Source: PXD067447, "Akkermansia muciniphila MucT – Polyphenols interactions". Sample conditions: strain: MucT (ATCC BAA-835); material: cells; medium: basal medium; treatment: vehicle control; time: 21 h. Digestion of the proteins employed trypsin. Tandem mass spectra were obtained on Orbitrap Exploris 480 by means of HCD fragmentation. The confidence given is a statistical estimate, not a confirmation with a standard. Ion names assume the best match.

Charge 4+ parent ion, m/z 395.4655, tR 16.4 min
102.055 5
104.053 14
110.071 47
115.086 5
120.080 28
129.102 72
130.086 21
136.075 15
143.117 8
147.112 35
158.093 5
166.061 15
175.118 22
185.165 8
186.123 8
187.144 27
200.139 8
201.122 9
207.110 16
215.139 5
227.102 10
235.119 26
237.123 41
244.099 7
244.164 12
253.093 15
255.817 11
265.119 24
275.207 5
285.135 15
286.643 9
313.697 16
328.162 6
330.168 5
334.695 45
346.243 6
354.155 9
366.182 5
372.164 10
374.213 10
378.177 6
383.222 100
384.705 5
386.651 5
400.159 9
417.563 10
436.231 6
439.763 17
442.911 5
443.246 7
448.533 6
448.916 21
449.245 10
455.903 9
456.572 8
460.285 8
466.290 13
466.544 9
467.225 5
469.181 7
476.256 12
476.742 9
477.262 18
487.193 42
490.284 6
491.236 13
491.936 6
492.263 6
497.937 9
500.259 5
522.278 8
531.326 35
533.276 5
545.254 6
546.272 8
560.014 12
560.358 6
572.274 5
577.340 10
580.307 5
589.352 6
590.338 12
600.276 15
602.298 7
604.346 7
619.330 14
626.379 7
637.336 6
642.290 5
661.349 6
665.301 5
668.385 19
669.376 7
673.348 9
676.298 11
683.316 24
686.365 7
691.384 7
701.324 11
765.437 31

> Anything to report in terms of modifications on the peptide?
No.

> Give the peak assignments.
y1 +K 147.112, y2 +K 275.207, y3 +A 346.243, y4 +N 460.285, y5 +A 531.326, y6 +H 668.385, y6^2 334.695, y7 +P 765.437, y7^2 383.222, y7^3 255.817, y8^2 +L 439.763, y9^2 +T 490.284, y11^2 +DL 604.346, y12^3 +H 448.916, y13^3 +F 497.937, b3 +SFH 372.164, b4 +D 487.193, b4^2 244.099, b5 +L 600.276, b6 +T 701.324, y1-H2O 129.102, y1-NH3 130.086, b3-H2O 354.155, b4-H2O 469.181, b6-H2O 683.316, a2 207.110, int LT-CO 187.144, int AK 200.139, int LT 215.139, int PH 235.119, int HD 253.093, int FH 285.135, int DLT 330.168, int FHD 400.159, int DLTL 443.246, int HDLT 467.225, int PHANA 491.236, int PHANAK 619.330, immonium H 110.071, immonium F 120.080

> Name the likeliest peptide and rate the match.
SFHDLTLPHANAKK
Confidence in the match: 99%

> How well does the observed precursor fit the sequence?
From the calculated m/z, 395.4651, an error of +0.9 ppm follows.

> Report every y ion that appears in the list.
y1, y2, y3, y4, y5, y6, y7, y8, y9, y11, y12 and y13.

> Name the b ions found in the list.
b3, b4, b5 and b6.

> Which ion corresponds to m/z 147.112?
The ion y1 accounts for m/z 147.112: the last residue (K), charge 1+.